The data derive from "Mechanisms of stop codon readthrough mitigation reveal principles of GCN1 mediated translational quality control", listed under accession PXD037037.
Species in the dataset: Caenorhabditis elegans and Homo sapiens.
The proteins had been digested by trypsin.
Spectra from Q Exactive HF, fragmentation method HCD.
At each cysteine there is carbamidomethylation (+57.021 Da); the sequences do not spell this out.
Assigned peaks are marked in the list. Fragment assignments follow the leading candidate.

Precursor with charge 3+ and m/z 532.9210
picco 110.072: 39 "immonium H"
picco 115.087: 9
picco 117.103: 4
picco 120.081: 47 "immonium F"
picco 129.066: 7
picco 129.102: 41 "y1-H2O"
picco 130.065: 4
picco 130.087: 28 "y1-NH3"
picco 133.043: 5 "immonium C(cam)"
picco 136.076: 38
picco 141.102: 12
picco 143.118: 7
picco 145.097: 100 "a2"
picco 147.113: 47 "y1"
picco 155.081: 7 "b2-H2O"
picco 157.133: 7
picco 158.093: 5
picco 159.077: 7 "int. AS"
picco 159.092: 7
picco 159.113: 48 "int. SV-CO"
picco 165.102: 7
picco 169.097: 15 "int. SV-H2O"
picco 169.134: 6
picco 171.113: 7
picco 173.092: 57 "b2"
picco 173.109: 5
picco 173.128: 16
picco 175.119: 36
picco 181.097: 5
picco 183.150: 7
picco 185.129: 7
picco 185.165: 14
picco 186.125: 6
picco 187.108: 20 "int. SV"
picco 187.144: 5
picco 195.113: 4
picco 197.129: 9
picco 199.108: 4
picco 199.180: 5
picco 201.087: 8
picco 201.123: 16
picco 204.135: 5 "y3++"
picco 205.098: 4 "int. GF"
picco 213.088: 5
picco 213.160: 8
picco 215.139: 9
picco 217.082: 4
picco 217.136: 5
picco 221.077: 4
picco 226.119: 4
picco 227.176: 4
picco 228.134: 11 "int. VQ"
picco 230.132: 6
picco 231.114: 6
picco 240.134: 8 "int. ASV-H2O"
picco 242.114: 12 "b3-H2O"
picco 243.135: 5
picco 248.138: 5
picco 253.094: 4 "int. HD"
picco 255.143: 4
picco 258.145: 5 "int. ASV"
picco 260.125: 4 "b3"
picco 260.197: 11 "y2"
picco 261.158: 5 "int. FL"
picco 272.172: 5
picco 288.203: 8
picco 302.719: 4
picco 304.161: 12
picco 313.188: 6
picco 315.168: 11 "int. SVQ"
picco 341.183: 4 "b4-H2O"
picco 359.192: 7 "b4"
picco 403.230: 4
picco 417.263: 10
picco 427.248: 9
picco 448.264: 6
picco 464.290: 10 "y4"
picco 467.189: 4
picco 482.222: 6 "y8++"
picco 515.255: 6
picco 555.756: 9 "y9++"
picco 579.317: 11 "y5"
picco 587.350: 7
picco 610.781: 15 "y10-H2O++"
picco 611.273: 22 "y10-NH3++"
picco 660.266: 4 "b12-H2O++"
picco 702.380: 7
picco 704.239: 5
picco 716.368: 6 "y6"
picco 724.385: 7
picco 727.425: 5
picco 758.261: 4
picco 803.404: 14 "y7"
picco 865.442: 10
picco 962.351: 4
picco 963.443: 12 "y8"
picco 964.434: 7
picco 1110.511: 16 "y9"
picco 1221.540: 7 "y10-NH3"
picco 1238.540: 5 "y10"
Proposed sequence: TASVQFCSHDGFLK
Estimated confidence: 0.99
PTMs: only the fixed ones; Chemical formula: C70H105N19O22S; Calculated monoisotopic mass: 1595.7402 Da; Precursor error: +0.6 ppm; Matched intensity: 60%; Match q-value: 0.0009; Protein: EGF-like domain-containing protein (kola-2, Q21850); Residues: 31-44; Precursor neutral mass: 1595.741 Da